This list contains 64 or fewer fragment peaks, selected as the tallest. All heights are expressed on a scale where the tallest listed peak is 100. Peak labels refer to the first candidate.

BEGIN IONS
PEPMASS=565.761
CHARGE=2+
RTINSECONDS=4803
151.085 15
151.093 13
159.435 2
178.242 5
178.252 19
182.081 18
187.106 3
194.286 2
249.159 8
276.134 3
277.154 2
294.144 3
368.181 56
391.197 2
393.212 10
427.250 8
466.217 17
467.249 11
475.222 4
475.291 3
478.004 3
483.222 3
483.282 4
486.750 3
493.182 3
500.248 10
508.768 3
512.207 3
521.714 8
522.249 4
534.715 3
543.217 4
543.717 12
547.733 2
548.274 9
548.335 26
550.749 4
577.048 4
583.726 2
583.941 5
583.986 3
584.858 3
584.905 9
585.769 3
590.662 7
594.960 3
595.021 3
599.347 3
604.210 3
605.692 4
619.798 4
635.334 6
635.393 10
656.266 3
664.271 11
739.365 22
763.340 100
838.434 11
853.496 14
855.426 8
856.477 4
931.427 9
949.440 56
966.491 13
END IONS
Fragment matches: y1 +Y (182.081) | y3 +SV (368.181) | y4 +V (467.249) | b5 (664.271) | b6 +V (763.340) | b8 +SV (949.440) | b8-H2O (931.427) | internal VS (187.106)
Call: WENSFVSVY, probable
Elemental formula: C54H71N11O16 | Monoisotopic mass: 1129.5080 Da | Share of listed intensity explained: 42% | Cleavages seen: 3 of 8 | Protein: Pre-mRNA-processing-splicing factor 8 (PRPF8, Q6P2Q9) | Location: 1170-1178 | Organism: Homo sapiens
Further peaks fit a co-eluting peptide: IYPTTYVQF, 2+, precursor 566.29. Ions: b2 (277.154) | y2 (294.144) | y3 (393.212) | b6 (739.365) | b7 (838.434) | y7 (855.426) | b8 (966.491)

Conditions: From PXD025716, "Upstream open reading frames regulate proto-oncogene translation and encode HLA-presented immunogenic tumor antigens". This one is from Homo sapiens. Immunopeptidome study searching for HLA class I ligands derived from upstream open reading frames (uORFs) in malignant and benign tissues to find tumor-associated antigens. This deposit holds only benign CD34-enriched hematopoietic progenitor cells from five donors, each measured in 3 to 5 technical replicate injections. Sample details: material: CD34-enriched hematopoietic progenitor cells from mobilized blood; clinical group: benign (no hematological malignancy); extract: HLA class I peptides (W6/32 immunoaffinity); method: nano-LC-MS/MS, Orbitrap Fusion Lumos, CID, positive. No enzymatic digestion preceded the measurement of these peptides. Fragmentation = CID.